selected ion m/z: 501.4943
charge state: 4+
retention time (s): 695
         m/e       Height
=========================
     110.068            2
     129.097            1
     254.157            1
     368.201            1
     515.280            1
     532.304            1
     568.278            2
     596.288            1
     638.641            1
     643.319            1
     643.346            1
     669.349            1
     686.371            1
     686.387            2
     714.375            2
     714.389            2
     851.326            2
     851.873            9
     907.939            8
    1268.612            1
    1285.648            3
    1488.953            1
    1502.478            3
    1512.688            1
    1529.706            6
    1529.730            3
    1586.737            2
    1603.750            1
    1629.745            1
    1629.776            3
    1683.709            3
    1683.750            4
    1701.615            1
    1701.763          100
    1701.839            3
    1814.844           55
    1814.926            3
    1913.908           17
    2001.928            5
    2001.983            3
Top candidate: RPGGFQAHYRDEDGDLVA
Confidence in the match: very high, 99%
Theoretical neutral mass: 2001.9293 Da | Error: +9.4 ppm | Bond coverage: 11 of 17 | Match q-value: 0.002 | Protein match: Sequestosome-1 (SQSTM1, Q13501) | Neutral mass: 2001.948 Da | Residues whose order the peaks leave open: R1-P2, H8-D11, E12-D13
Fragment ions:
* 1701.763 = b(15)
* 1814.844 = b(16)
* 1913.908 = b(17)
* 907.939 = b(16)++
* 1529.706 = b(13)
* 1285.648 = b(11)
* 1683.709 = b(15)-H2O
* 1586.737 = b(14)
* 714.375 = b(7)
* 686.387 = a(7)
* 638.641 = b(17)+++
* 643.346 = b(6)
* 1512.688 = b(13)-NH3
* 1268.612 = b(11)-NH3
* 643.319 = b(11)++
* 368.201 = b(4)
* 254.157 = b(2)
* 515.280 = b(5)

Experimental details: The sample analysed here came from Homo sapiens. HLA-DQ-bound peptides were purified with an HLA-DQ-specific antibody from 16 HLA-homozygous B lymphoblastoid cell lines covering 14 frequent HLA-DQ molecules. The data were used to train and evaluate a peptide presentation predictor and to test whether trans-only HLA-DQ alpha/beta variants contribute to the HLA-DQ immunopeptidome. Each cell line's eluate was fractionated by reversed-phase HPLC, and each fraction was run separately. Conditions of this sample: run type: fraction series; strain: IHW09061; material: HLA-homozygous B lymphoblastoid cells; medium: RPMI with 15% fetal bovine serum and sodium pyruvate; extract: HLA-DQ-bound peptides (SPVL3 antibody affinity eluate); fraction: RP-HPLC fraction 19. No protease digestion was performed before the peptides were measured. Instrument = TripleTOF 5600.